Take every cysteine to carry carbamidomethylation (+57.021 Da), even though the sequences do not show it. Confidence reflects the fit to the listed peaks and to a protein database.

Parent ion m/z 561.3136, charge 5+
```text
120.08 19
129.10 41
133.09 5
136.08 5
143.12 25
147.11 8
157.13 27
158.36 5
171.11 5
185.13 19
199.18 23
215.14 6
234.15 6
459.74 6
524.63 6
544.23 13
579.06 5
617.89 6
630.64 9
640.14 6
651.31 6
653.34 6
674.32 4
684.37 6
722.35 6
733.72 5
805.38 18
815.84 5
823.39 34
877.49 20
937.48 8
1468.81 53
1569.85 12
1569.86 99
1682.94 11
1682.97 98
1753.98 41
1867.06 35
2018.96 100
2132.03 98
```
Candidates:
1. KYFPDATILALTTNEKTAHQLVLSK, 90%
Mods: none
Precursor error: -0.4 ppm
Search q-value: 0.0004
Protein: Pyruvate kinase I (pykF, P0AD62)
Residues: 389-413
Species: Escherichia coli
Order taken from the database: K1-D5, N14-L23
Fragment ions:
1569.86 → y(14)
1468.81 → y(13)
1753.98 → y(16)
129.10 → y(1)-H2O
1867.06 → y(17)
823.39 → b(7)
157.13 → LA-CO internal
877.49 → y(16)^2
120.08 → imm. F
185.13 → LA internal
805.38 → b(7)-H2O
1682.94 → y(15)
147.11 → y(1)
684.37 → y(12)^2
722.35 → b(6)
215.14 → y(4)-NH3^2
459.74 → b(8)-H2O^2
651.31 → b(5)
234.15 → y(2)
136.08 → imm. Y

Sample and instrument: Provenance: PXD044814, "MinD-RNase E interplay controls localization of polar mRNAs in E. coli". The material is from Escherichia coli. Recorded for this sample: strain: chi1488 (minicell-producing); material: minicells (cell poles); extract: anti-GFP pull-down of MS2-GFP-bound RNA, on-bead tryptic digest. Enzymatic digestion was performed using trypsin. Spectra were acquired on Q Exactive Plus. Peaks come from MaxQuant's processed lists, in which most multiply charged fragments are given as 1+.